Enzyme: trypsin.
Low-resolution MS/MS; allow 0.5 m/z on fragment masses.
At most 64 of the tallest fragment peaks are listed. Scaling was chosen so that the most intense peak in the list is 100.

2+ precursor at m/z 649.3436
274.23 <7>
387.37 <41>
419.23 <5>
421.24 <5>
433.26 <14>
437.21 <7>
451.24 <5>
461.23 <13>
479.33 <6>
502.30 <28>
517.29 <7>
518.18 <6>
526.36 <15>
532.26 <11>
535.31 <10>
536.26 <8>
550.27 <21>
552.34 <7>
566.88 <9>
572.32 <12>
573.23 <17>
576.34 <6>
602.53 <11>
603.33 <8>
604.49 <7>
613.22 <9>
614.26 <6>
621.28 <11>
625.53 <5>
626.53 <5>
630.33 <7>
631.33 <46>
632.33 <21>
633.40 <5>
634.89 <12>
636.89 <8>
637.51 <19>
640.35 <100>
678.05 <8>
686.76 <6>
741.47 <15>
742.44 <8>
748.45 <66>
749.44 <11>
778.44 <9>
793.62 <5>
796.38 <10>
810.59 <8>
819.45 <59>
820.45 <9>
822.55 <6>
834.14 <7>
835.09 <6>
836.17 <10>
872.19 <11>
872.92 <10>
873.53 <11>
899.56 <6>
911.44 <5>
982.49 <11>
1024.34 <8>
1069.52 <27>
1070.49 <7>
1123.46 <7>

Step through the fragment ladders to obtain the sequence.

The precursor ion (m/z 649.3436, charge 2+) has a neutral mass of 1296.673 Da.

y ladder from the C-terminus, baseline water + proton = 19.018:
y2 274.23: +255.21 = a gap, perhaps R + V
y3 387.37: +113.14 = L/I
y4 502.30: +114.93 = D
y6 748.45: +246.15 = a gap, perhaps D + M, or F + V, or M(+15.99) + V
y7 819.45: +71.00 = A
y8 982.49: +163.04 = Y
y9 1069.52: +87.03 = S
Final y -> MH+: 228.16 = a gap, perhaps D + L/I, or E + V, or M + P, or N + N

Here is the b series, read from the N-terminus and starting from a proton (1.007):
b(n) 479.33: +478.32 = an unassigned stretch
b(n) 550.27: +70.94 = A
b(n) 796.38: +246.11 = a gap, perhaps D + M, or F + V, or M(+15.99) + V
b(n) 911.44: +115.06 = D
b(n) 1123.46: +212.02 = a gap, perhaps D + P, or L/I + V
From the end of the b ladder to the whole peptide (MH+, less water): 156.21 = R

The complement of y 274.23 lies 99.00 from b 1123.46: V

Together the steps give (228.16 Da)SYA(246.11 Da)DLVR, with each open stretch written as its mass. Read L as L or I.

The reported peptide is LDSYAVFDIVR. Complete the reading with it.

Gap 228.16 -> LD (228.111)
Gap 246.11 -> VF (246.137)
Total: 1296.671 Da calculated, 1296.673 Da from the precursor.

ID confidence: firm, 99%
Ions assigned: 274.23 y2, 387.37 y3, 451.24 a4, 461.23 b4-18, 479.33 b4, 502.30 y4, 532.26 b5-18, 535.31 y9^2, 550.27 b5, 621.28 a6, 631.33 b6-18, 640.35 prec-18^2, 748.45 y6, 749.44 y6 iso1, 778.44 b7-18, 796.38 b7, 819.45 y7, 820.45 y7 iso1, 911.44 b8, 982.49 y8, 1069.52 y9, 1070.49 y9 iso1, 1123.46 b10